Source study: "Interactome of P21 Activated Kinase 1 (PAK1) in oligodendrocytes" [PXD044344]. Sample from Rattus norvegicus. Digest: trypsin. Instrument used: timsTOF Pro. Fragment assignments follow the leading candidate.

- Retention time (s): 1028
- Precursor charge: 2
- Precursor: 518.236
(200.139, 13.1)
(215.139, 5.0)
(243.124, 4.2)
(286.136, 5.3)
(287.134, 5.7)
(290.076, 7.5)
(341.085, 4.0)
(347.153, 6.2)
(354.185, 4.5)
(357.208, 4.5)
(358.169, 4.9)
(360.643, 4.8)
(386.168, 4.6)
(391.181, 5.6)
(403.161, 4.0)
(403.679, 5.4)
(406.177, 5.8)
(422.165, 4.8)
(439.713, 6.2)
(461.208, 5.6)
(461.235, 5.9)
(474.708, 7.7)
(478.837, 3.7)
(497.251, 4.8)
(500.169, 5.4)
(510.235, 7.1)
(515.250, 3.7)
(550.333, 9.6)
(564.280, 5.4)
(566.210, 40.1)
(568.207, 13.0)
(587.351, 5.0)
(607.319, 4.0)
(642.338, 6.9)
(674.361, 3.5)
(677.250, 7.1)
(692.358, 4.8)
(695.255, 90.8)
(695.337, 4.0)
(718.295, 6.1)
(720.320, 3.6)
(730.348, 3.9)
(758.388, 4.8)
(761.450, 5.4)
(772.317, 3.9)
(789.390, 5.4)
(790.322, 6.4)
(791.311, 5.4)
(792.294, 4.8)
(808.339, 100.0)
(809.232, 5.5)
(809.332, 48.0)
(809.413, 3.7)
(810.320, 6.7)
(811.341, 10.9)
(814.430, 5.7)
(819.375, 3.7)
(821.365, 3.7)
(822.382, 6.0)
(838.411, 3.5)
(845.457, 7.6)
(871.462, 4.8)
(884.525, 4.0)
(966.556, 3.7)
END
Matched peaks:
200.139 a2
566.210 y4
677.250 y5-H2O
695.255 y5
772.317 b6-H2O
790.322 b6
791.311 y6-NH3
808.339 y6
Call: [Carbamidomethyl]-GLLEC[Carbamidomethyl]C[Carbamidomethyl]AR
Posterior probability: 0.60
Observed mass: 1034.457 Da